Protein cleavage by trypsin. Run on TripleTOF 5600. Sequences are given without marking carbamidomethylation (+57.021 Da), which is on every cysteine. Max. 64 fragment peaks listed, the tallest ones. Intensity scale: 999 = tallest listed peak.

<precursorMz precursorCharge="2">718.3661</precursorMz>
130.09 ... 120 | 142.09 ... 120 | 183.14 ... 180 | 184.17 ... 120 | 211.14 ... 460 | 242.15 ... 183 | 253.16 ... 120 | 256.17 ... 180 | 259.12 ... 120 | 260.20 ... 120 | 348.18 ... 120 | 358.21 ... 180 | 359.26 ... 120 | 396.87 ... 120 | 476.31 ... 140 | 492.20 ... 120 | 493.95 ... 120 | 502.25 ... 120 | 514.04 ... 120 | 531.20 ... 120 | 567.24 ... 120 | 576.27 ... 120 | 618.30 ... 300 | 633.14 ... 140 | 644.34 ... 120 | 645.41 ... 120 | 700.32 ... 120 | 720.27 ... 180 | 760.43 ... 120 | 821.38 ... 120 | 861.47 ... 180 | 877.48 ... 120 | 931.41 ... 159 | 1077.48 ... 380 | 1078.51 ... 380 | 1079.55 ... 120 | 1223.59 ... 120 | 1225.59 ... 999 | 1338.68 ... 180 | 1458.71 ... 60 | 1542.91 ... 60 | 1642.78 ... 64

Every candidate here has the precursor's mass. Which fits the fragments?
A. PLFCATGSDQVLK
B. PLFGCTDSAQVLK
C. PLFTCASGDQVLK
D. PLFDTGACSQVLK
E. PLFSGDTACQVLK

B (PLFGCTDSAQVLK). Matched b and y ions per candidate: 8 for A, 10 for B, 8 for C, 8 for D and 8 for E.

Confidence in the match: very strong, 99%
Interpreted peaks: b2 at 211.14, y2 at 260.20, b3 at 358.21, y3 at 359.26, y9-H2O^2+ at 502.25, y7 at 760.43, y8 at 861.47, b9-H2O at 931.41, b10 at 1077.48, y10 at 1078.51, y11 at 1225.59, y12 at 1338.68